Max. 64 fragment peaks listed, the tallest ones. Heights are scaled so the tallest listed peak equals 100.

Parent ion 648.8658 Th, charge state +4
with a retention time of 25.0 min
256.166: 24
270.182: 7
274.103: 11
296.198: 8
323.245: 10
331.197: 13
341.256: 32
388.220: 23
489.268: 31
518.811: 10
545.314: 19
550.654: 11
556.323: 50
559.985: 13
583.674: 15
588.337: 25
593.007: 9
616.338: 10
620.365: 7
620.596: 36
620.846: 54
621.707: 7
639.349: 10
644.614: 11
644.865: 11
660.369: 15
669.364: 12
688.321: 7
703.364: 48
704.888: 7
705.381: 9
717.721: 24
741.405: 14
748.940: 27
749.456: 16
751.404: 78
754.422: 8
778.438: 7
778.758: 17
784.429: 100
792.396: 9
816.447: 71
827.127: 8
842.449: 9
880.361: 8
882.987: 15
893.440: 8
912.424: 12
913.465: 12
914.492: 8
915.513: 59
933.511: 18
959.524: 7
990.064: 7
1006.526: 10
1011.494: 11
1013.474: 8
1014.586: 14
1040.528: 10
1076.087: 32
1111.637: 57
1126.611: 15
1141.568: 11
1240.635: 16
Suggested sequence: LKVTGDLTMHGVTKPVVLDVTGPSK
Assignment confidence: 99%
PTMs: none; Formula: C115H198N30O35S; Monoisotopic mass: 2591.4357 Da; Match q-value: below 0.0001
Assignments:
- int(TGD), 274.103
- int(PVV), 296.198
- b3-18, 323.245
- y3, 331.197
- b3, 341.256
- y4, 388.220
- y5, 489.268
- y16^3+, 545.314
- y11^2+, 556.323
- b16^3+, 559.985
- y6, 588.337
- b17^3+, 593.007
- y12^2+, 620.365
- y24^4+, 620.596
- y24^4+ 13C, 620.846
- precursor-17^4+, 644.614
- precursor-17^4+ 13C, 644.865
- y19^3+, 660.369
- y7, 703.364
- y21^3+, 717.721
- b14^2+, 741.405
- y15^2+, 748.940
- y22^3+, 751.404
- y23^3+, 784.429
- y8, 816.447
- y24^3+, 827.127
- y17^2+, 882.987
- y9, 915.513
- y18^2+, 933.511
- b9, 959.524
- y19^2+, 990.064
- y10, 1014.586
- y21^2+, 1076.087
- y11, 1111.637
- y22^2+, 1126.611

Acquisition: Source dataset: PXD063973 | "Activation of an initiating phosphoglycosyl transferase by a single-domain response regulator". The material is from Myxococcus xanthus DK 1622. Conditions of this sample: strain: DK1622 background; material: cells. Digestion was done with trypsin. MS2 spectra: HCD, acquired on Orbitrap Exploris 480.